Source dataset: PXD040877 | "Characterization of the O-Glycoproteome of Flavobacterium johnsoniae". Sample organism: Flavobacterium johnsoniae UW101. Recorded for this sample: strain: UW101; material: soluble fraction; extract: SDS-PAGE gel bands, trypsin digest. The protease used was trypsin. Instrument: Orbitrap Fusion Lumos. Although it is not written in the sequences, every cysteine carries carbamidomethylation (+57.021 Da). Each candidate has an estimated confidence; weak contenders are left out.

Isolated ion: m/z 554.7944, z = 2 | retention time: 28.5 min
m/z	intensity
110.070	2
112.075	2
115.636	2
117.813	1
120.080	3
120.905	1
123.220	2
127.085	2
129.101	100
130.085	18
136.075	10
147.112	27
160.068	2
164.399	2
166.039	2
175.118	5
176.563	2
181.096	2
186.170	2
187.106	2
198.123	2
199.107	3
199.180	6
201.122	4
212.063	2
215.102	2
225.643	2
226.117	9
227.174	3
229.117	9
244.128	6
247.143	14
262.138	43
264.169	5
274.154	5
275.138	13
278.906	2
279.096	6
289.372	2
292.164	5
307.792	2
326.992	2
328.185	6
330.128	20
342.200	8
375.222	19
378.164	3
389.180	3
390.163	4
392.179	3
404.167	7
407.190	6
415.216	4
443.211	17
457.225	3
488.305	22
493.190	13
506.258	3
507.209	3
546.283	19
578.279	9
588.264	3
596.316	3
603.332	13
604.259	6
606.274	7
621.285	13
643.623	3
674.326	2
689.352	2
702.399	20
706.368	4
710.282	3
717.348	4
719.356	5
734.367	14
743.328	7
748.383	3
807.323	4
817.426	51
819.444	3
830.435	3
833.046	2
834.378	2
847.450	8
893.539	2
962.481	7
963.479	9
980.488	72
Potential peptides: {"KYDVDLLDK": "99%"}
Modified residues: none | Molecular formula: C50H81N11O17 | Calculated mass: 1107.5812 Da | Error: -6.3 ppm | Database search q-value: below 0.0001 | Taxon: Flavobacterium johnsoniae | Precursor neutral mass: 1107.574 Da
Fragment annotation: y1-H2O = 129.10, y1-NH3 = 130.09, immonium Y = 136.08, y1 = 147.11, int. DV-CO = 187.11, int. LL-CO = 199.18, int. DL-CO = 201.12, int. DV = 215.10, int. LL = 227.17, int. DL = 229.12, y2-H2O = 244.13, y2 = 262.14, a2 = 264.17, b2-H2O = 274.15, b2-NH3 = 275.14, int. YD = 279.10, b2 = 292.16, int. VDL = 328.19, int. DVD = 330.13, int. DLL = 342.20, y3 = 375.22, int. YDV = 378.16, b3-H2O = 389.18, b3-NH3 = 390.16, b3 = 407.19, int. DVDL = 443.21, int. DLLD = 457.23, y4 = 488.31, int. YDVD = 493.19, b4 = 506.26, precursor-NH3 2+ = 546.28, y5 = 603.33, b5-NH3 = 604.26, b5 = 621.29, y6 = 702.40, a6 = 706.37, b6-NH3 = 717.35, b6 = 734.37, y7 = 817.43, b7 = 847.45, b8 = 962.48, y8 = 980.49